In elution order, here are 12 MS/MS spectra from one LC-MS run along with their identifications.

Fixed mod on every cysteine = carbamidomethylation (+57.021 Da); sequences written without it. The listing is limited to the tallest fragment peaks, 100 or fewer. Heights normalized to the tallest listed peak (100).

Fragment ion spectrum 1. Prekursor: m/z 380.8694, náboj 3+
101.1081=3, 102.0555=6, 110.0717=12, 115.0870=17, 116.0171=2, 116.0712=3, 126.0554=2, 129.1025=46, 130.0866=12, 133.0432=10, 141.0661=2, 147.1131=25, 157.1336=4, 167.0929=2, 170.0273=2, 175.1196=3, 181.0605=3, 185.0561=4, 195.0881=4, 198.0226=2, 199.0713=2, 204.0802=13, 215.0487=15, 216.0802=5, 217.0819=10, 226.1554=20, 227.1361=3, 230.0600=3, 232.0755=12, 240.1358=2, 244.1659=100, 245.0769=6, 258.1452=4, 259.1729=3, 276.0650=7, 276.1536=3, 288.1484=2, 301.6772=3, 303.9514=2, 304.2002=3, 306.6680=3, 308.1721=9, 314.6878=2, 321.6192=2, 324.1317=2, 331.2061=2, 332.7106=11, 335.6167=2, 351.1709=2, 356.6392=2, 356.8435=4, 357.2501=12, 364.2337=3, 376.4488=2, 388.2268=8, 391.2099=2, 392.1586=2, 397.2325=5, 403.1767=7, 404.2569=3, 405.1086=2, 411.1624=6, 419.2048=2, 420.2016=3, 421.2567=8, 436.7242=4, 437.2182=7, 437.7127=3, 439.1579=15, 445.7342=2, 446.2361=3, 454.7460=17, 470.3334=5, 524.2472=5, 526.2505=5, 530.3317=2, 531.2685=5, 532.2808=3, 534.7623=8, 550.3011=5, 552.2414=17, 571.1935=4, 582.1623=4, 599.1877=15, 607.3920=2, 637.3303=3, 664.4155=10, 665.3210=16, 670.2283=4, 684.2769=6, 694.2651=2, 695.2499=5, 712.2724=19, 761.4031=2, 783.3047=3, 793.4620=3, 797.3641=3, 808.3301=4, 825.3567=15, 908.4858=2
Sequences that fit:
1. EAFEFLKEK (0.90)
Mods: none
Matched intensity: 20%
Cleavages seen: 6 of 8
Fragment assignments:
129.1025,y1-H2O
147.1131,y1
130.0866,y1-NH3
332.7106,y5 2+
664.4155,y5
388.2268,y6-H2O 2+
102.0555,a1
397.2325,y6 2+
258.1452,y2-H2O
101.1081,immonium K
793.4620,y6
404.2569,y3
259.1729,y4 2+
276.1536,y2

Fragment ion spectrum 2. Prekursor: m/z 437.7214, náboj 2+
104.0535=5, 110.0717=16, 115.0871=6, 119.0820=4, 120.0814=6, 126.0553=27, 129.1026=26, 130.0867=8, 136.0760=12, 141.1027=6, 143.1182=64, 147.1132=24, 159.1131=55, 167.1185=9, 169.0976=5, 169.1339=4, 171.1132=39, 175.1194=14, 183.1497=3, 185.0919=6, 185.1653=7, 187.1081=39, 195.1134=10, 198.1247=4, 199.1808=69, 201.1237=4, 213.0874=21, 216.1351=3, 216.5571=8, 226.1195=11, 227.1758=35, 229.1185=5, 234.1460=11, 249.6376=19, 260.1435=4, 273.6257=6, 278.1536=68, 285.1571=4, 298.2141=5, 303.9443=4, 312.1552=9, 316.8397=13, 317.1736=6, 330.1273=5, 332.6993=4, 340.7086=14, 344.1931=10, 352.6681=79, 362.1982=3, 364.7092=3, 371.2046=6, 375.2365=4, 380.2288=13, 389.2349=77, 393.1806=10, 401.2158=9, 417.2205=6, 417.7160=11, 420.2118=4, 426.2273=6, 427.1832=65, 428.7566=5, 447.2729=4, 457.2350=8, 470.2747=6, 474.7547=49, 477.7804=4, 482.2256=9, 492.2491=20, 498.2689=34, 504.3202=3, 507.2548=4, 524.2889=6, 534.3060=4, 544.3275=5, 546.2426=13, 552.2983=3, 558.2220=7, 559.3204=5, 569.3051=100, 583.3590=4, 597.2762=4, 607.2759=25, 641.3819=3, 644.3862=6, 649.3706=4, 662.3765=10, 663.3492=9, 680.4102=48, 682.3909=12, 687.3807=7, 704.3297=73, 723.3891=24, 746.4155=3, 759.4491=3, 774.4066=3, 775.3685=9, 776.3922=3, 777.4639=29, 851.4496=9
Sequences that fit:
1. VAPDVDMK (0.99)
Mods: none
Matched intensity: 33%
Cleavages seen: 7 of 7
Fragment assignments:
352.6681,y6 2+
704.3297,y6
278.1536,y2
427.1832,int. PDVD
143.1182,a2
171.1132,b2
129.1026,y1-H2O
607.2759,y5
147.1132,y1
492.2491,y4
393.1806,y3
775.3685,y7
312.1552,int. PDV
130.0867,y1-NH3
558.2220,int. PDVDM
330.1273,int. DVD
104.0535,immonium M
260.1435,y2-H2O

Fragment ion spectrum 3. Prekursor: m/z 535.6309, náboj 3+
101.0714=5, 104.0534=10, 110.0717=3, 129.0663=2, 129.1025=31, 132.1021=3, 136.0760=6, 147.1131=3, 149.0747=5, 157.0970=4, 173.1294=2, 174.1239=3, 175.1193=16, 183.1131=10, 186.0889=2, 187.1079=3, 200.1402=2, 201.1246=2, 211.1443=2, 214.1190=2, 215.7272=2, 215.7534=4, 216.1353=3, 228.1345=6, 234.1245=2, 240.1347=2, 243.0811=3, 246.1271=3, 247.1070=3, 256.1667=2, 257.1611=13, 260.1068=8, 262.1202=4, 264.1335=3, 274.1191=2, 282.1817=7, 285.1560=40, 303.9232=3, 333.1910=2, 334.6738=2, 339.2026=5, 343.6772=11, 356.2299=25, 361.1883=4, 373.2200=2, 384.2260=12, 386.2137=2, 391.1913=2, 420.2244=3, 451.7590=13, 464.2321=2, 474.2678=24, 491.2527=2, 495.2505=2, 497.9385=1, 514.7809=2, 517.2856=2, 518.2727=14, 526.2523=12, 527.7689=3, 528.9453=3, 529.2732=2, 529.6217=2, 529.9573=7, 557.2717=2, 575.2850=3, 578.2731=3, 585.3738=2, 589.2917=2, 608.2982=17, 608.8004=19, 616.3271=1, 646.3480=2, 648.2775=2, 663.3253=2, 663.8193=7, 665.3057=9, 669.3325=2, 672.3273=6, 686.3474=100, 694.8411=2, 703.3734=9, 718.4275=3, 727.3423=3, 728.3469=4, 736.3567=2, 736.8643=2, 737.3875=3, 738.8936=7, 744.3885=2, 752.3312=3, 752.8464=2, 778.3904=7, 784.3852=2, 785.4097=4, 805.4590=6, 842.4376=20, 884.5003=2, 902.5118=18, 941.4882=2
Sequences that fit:
1. KANSSSKPSLRPGYI (0.99)
Mods: none
Matched intensity: 31%
Cleavages seen: 8 of 14
Fragment assignments:
686.3474,b7-NH3
902.5118,y8
451.7590,y8 2+
343.6772,b7-NH3 2+
183.1131,b2-NH3
703.3734,b7
738.8936,y14 2+
529.9573,precursor-NH3 3+
805.4590,y7
136.0760,immonium Y
575.2850,b6
737.3875,b14 2+
132.1021,y1
718.4275,y6
557.2717,b6-H2O
529.6217,precursor-H2O 3+
200.1402,b2
884.5003,y8-H2O
646.3480,y12 2+

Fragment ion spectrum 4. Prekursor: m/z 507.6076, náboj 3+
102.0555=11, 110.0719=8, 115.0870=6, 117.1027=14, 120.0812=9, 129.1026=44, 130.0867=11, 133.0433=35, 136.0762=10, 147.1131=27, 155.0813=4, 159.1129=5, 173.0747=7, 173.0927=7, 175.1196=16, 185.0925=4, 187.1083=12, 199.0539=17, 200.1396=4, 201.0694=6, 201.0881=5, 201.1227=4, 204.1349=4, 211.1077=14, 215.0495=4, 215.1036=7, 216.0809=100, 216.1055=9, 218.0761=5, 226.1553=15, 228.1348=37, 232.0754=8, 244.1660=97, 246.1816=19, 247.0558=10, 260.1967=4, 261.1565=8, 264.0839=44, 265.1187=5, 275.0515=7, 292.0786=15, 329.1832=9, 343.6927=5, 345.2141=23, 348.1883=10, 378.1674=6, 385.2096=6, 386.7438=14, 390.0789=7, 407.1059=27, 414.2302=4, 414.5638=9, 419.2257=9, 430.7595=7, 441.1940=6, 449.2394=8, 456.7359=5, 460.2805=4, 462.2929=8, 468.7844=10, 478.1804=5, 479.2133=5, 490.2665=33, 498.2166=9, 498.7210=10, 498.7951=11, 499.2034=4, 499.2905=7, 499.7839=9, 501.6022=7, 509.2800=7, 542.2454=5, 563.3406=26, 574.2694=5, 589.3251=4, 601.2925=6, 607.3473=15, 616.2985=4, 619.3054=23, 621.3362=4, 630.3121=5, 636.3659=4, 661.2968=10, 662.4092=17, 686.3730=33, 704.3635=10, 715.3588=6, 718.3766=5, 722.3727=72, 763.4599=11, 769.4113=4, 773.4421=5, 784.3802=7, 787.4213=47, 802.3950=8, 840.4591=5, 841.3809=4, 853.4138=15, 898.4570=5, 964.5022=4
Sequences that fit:
1. ACKVDSPTVTTTLK (0.90)
Mods: only the fixed ones
Matched intensity: 17%
Cleavages seen: 9 of 13
Fragment assignments:
129.1026,y1-H2O
133.0433,immonium C(cam)
147.1131,y1
563.3406,y5
662.4092,y6
763.4599,y7
130.0867,y1-NH3
661.2968,b6
232.0754,b2
462.2929,y4
501.6022,precursor-H2O 3+
430.7595,y8 2+
574.2694,b5
260.1967,y2
841.3809,b8-H2O
636.3659,y12-H2O 2+
Looks chimeric with: CMDVYTPK (2+), giving y2 244.1660, b2 292.0786, y3 345.2141, b3 407.1059, y5 607.3473, y6 722.3727, y7 853.4138

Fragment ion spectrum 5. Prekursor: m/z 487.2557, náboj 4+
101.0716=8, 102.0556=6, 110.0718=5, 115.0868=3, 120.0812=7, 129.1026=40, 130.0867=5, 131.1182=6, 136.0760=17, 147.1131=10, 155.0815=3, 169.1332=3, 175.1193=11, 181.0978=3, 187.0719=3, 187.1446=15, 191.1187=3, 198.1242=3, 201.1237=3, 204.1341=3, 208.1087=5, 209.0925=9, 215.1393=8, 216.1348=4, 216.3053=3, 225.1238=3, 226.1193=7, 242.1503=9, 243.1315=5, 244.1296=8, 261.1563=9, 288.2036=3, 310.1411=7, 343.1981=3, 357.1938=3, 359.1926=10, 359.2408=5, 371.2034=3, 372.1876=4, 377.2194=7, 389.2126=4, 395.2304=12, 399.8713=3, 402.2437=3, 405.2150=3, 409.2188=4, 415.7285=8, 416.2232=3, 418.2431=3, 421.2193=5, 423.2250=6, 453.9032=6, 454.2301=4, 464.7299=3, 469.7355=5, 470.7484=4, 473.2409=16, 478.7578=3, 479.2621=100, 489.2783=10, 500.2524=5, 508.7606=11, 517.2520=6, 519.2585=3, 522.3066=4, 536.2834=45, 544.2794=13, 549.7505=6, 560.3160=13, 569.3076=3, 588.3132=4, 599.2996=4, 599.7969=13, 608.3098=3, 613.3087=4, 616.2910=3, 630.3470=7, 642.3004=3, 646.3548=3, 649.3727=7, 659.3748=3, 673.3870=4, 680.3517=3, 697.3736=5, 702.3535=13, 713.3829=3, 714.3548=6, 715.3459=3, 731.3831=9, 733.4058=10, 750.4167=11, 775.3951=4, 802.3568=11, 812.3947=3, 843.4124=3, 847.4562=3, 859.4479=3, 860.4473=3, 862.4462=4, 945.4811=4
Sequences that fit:
1. SKVSDLTQAANKNNDALR as its M+1 isotope (0.90)
Mods: none
Matched intensity: 15%
Cleavages seen: 10 of 17
Fragment assignments:
599.7969,y11-NH3 2+ isotope
544.2794,y15 3+
702.3535,y6
175.1193,y1
101.0716,immonium Q
415.7285,y7 2+
630.3470,b6
359.2408,y3
216.1348,b2
599.2996,y11-NH3 2+
588.3132,y5
860.4473,b8 isotope
713.3829,b7-H2O
288.2036,y2
198.1242,b2-H2O
859.4479,b8
357.1938,b7-H2O 2+
Looks chimeric with: KATDAEADVASLNR (3+), giving y3 402.2437, y4 489.2783, y5 560.3160, b6 616.2910, b8 802.3568

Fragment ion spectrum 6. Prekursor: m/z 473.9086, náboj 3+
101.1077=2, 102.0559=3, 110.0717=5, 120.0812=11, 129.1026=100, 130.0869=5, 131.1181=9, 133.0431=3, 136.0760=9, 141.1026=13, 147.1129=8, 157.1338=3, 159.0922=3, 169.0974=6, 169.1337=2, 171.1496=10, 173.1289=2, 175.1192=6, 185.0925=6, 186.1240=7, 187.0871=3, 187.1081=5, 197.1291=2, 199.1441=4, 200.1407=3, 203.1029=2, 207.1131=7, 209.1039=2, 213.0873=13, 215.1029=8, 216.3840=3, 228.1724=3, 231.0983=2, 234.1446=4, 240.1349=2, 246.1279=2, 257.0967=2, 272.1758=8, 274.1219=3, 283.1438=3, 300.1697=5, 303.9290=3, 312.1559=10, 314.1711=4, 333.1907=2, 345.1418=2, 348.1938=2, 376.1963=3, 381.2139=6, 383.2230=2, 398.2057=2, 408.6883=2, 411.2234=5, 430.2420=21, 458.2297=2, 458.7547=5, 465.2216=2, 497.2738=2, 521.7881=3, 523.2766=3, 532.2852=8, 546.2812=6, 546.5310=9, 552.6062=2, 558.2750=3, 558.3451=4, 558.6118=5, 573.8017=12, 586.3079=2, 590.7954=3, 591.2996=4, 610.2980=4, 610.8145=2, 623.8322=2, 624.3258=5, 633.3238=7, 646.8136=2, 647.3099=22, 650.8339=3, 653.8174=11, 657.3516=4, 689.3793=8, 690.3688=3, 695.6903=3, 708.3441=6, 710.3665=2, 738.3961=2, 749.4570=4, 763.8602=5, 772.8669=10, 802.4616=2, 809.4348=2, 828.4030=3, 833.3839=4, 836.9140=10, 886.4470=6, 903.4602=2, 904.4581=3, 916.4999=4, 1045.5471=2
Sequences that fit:
1. LCTENLMKPGTR (0.99)
Mods: only the fixed ones
Matched intensity: 17%
Cleavages seen: 9 of 11
Fragment assignments:
430.2420,y4
573.8017,y10 2+
653.8174,y11 2+
689.3793,y6
207.1131,y4-NH3 2+
175.1192,y1
458.7547,y8 2+
916.4999,y8
274.1219,b2
102.0559,immonium E
133.0431,immonium C(cam)
523.2766,y9 2+
802.4616,y7
333.1907,y3
246.1279,a2
1045.5471,y9
101.1077,immonium K

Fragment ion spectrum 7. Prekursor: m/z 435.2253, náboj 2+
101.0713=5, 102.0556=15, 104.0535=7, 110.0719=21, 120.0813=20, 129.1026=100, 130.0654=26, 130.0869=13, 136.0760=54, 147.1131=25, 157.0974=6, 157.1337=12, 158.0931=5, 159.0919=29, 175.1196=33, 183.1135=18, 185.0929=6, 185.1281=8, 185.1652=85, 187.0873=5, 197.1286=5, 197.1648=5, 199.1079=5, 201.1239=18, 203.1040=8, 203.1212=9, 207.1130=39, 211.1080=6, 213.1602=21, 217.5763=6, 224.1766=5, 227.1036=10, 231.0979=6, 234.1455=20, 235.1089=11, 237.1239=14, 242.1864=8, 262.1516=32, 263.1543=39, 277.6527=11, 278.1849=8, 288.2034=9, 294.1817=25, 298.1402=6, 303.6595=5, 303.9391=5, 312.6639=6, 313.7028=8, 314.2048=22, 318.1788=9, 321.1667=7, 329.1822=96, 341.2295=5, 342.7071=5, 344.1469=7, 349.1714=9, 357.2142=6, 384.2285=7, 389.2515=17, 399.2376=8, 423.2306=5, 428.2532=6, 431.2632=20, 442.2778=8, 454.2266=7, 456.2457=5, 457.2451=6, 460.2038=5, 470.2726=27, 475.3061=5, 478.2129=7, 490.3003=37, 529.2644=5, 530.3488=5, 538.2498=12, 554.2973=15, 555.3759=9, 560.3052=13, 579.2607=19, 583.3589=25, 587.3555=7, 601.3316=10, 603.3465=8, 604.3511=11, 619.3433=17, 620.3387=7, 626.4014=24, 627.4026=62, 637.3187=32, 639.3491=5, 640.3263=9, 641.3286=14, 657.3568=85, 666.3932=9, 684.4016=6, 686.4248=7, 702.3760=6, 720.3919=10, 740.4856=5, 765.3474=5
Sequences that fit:
1. EVSPYFK (0.90)
Mods: none
Matched intensity: 21%
Cleavages seen: 5 of 6
Fragment assignments:
129.1026,y1-H2O
136.0760,immonium Y
147.1131,y1
294.1817,y2
120.0813,immonium F
201.1239,a2
102.0556,a1
554.2973,y4
641.3286,y5
130.0869,y1-NH3
277.6527,y4 2+
321.1667,y5 2+
211.1080,b2-H2O
298.1402,b3-H2O
457.2451,y3
Looks chimeric with: LREALTETTLR (3+), giving y1 175.1196, y2 288.2034, y3 389.2515, b3 399.2376, b4 470.2726, y4 490.3003, b5 583.3589, y5 619.3433, b6 684.4016, y6 720.3919

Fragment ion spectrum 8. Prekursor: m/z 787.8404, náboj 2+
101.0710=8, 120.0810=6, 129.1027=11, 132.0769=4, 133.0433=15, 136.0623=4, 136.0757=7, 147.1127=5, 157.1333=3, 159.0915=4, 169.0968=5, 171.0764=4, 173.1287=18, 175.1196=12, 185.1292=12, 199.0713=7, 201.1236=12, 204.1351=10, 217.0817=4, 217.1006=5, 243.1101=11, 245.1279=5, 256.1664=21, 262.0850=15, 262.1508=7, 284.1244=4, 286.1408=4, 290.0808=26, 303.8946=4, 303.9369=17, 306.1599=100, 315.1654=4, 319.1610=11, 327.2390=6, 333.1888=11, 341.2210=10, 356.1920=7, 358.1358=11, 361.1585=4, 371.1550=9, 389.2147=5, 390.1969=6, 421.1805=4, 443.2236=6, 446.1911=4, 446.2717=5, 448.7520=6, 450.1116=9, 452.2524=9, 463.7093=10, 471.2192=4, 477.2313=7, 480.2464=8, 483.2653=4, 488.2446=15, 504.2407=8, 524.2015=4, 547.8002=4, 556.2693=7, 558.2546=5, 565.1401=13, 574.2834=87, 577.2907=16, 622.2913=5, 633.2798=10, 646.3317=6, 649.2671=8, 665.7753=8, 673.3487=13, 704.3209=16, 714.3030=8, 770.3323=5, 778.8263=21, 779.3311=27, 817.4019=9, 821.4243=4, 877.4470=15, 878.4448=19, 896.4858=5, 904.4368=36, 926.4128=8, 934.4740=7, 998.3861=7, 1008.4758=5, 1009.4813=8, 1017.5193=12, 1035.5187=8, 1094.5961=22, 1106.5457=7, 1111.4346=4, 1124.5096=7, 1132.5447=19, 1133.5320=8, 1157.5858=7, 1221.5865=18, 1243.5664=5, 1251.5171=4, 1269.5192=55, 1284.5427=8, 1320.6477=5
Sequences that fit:
1. FPAMSDAYDRDMR (0.99)
Mods: none
Matched intensity: 27%
Cleavages seen: 7 of 12
Fragment assignments:
306.1599,y2
1269.5192,b11
779.3311,precursor-NH3 2+
778.8263,precursor-H2O 2+
577.2907,y4
175.1196,y1
463.7093,y7 2+
926.4128,y7
714.3030,y12 2+
665.7753,y11 2+
649.2671,b6
136.0757,immonium Y
998.3861,b9
120.0810,immonium F
245.1279,b2
1111.4346,y9-NH3
421.1805,y3
1251.5171,b11-H2O
Looks chimeric with: CECDMGFVPSADGK (2+), giving y1 147.1127, y2 204.1351, b2 290.0808, y3 319.1610, y4 390.1969, b3 450.1116, y5 477.2313, b4 565.1401, y6 574.2834, y7 673.3487, y10 1008.4758

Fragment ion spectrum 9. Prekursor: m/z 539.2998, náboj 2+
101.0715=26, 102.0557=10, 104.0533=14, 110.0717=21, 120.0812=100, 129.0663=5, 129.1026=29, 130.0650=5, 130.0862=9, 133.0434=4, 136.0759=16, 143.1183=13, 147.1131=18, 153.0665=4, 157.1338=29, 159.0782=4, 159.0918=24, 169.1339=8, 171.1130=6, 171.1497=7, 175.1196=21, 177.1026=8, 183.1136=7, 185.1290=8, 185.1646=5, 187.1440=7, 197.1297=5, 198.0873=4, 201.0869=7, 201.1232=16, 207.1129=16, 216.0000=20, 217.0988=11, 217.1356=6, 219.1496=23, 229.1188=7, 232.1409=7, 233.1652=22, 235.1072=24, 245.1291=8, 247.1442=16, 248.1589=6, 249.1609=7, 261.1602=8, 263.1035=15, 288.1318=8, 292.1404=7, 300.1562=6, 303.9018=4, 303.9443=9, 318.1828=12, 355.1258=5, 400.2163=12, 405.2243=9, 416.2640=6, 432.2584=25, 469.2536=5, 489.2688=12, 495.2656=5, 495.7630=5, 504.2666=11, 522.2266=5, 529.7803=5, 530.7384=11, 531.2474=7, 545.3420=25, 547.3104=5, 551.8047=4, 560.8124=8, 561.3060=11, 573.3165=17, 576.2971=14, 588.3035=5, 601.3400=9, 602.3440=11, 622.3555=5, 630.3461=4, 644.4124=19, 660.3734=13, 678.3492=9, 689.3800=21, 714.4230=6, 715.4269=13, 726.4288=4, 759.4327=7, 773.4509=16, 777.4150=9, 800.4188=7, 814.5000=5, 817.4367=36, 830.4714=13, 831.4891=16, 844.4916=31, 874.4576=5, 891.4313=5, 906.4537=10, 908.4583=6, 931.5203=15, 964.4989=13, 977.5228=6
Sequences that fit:
1. IFQLCLQR (0.99)
Mods: only the fixed ones
Matched intensity: 23%
Cleavages seen: 6 of 7
Fragment assignments:
120.0812,immonium F
817.4367,y6
101.0715,immonium Q
233.1652,a2
689.3800,y5
175.1196,y1
576.2971,y4
964.4989,y7
261.1602,b2
800.4188,y6-NH3
416.2640,y3
133.0434,immonium C(cam)
Looks chimeric with: GLMVMSAIEK (2+), giving y1 147.1131, b2 171.1130, y5 547.3104, y6 678.3492, y7 777.4150, y8 908.4583

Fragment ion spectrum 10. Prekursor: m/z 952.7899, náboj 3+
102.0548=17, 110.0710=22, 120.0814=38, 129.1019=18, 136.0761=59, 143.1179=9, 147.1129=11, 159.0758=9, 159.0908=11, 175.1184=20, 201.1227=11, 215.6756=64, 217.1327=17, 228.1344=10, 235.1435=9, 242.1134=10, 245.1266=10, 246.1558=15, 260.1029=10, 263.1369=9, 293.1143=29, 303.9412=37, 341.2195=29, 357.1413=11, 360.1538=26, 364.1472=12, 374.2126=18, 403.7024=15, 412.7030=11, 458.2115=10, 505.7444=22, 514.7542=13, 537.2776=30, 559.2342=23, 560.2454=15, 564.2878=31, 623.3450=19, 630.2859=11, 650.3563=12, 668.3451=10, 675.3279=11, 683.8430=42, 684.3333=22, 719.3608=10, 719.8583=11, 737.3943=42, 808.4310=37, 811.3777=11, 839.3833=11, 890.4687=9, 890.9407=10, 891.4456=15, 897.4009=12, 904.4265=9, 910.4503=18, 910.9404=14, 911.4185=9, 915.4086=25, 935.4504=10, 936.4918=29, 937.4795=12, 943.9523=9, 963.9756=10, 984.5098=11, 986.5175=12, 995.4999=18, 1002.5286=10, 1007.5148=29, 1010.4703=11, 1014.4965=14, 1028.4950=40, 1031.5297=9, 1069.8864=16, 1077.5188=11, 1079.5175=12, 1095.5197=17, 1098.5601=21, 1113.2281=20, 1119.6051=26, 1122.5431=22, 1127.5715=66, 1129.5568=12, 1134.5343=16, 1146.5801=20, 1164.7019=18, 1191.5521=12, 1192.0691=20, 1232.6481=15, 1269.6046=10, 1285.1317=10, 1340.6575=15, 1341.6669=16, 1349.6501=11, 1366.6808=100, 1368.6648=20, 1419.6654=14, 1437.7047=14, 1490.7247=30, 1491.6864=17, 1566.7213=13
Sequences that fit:
1. HVNLGFCSLVYEAPFDAQASLYQAR (0.90)
Mods: only the fixed ones
Matched intensity: 55%
Cleavages seen: 17 of 24
Fragment assignments:
1366.6808,y12
1127.5715,b10
136.0761,immonium Y
737.3943,y6
683.8430,y12 2+
1028.4950,b9
120.0814,immonium F
808.4310,y7
564.2878,b10 2+
1490.7247,b13
537.2776,y4
1007.5148,y9
936.4918,y8
293.1143,int. YE
360.1538,int. PFD
915.4086,b8
505.7444,b9-H2O 2+
1122.5431,y10
110.0710,immonium H
175.1184,y1
374.2126,y3
1095.5197,b20-NH3 2+
102.0548,immonium E
217.1327,int. PF-CO
246.1558,y2
1437.7047,y13
1419.6654,b12
514.7542,b9 2+
364.1472,int. YEA
897.4009,b8-H2O
650.3563,y5
675.3279,y12-NH3 2+
1010.4703,b9-H2O
719.8583,y13 2+ isotope
1349.6501,y12-NH3
630.2859,int. PFDAQA
201.1227,int. SL
1269.6046,y11
228.1344,int. NL
458.2115,b8 2+
719.3608,y13 2+
245.1266,int. PF
668.3451,b6
263.1369,int. VY
235.1435,int. VY-CO
159.0758,int. AS

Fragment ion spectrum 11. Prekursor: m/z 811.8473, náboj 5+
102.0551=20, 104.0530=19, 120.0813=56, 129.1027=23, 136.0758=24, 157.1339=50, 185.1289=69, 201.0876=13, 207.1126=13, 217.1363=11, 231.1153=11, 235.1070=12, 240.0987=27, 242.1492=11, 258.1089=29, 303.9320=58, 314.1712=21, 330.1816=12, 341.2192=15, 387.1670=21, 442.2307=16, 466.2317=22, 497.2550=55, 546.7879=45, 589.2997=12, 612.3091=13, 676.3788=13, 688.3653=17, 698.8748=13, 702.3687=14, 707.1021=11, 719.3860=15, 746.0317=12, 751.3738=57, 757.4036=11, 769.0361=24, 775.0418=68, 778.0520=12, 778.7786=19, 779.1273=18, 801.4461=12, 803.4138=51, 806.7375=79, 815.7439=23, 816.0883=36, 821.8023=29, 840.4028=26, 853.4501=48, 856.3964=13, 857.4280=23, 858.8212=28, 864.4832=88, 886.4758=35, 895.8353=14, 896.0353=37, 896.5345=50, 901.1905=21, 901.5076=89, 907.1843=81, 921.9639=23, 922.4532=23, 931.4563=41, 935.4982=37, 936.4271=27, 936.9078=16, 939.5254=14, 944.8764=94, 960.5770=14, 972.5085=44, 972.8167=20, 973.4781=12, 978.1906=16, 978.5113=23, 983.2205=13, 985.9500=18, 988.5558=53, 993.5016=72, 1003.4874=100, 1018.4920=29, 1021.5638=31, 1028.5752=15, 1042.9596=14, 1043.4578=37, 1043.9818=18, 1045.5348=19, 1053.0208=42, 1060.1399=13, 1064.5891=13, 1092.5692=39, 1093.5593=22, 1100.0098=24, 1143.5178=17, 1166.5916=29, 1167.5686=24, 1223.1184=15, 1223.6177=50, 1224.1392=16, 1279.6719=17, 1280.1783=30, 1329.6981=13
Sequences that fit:
1. VGHLSEGAIEVMIQQENTSIKPILQVINIRPISTGNR (0.90)
Mods: none
Matched intensity: 35%
Cleavages seen: 10 of 36
Fragment assignments:
1003.4874,b19-H2O 2+
944.8764,y25 3+
864.4832,y23 3+
907.1843,y24 3+
993.5016,b10
751.3738,b8
497.2550,b10 2+
988.5558,y26 3+
1223.6177,b12
896.5345,y16 2+ isotope
546.7879,b11 2+
1092.5692,b11
896.0353,y16 2+
821.8023,y22 3+
258.1089,int. EGA
240.0987,int. EGA-H2O
129.1027,a2
102.0551,immonium E
104.0530,immonium M
341.2192,int. LQV
1064.5891,y28 3+
612.3091,b12 2+
1060.1399,y19 2+
242.1492,int. GAI
707.1021,y19 3+
Looks chimeric with: LAEQFVLLNLVYETTDKHLSPDGQYVPR (4+), giving b2 185.1289, b3 314.1712, b4 442.2307, b5 589.2997, b6 688.3653, y6 719.3860, b7 801.4461, y9 1018.4920, b9 1028.5752

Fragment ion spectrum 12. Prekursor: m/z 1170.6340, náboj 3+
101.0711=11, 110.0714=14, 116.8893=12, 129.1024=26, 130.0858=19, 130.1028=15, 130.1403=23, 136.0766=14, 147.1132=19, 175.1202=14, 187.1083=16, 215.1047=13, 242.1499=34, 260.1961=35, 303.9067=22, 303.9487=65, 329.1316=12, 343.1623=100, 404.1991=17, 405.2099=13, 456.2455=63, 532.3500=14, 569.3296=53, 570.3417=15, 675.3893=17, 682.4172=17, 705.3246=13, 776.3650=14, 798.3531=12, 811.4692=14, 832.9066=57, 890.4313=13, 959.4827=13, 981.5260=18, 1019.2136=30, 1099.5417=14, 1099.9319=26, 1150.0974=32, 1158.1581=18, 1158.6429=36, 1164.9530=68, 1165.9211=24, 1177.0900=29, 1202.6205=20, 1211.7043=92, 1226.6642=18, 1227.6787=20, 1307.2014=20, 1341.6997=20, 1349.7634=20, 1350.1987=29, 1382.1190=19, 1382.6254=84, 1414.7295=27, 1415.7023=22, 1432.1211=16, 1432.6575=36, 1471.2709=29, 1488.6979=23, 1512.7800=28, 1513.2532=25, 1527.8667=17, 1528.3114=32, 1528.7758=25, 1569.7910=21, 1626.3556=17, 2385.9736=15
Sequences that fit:
1. DVQIILESCHNQNLLGTILHPNGNITELLLK (0.90)
Mods: only the fixed ones
Matched intensity: 49%
Cleavages seen: 14 of 30
Fragment assignments:
343.1623,b3
1211.7043,y11
1164.9530,precursor-NH3 3+
456.2455,b4
832.9066,b14 2+
569.3296,b5
260.1961,y2
242.1499,int. QI
1150.0974,b20 2+
1350.1987,y24 2+
1471.2709,y26 2+
1512.7800,b27 2+
1414.7295,y25 2+
129.1024,y1-H2O
1341.6997,y24-NH3 2+
147.1132,y1
130.0858,y1-NH3
1226.6642,y22 2+
1158.1581,y21 2+
682.4172,b6
187.1083,a2
811.4692,b7
776.3650,b13 2+
110.0714,immonium H
959.4827,b17-H2O 2+
215.1047,b2
101.0711,immonium Q

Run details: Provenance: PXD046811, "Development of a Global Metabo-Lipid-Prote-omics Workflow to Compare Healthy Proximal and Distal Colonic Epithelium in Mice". Organism(s): Mus musculus. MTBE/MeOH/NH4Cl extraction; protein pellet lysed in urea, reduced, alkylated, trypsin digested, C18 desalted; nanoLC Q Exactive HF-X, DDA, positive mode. The sample: genotype: wild type; health: healthy. Cleaved with trypsin. Fragmentation was carried out by HCD, with Q Exactive HF-X as the instrument.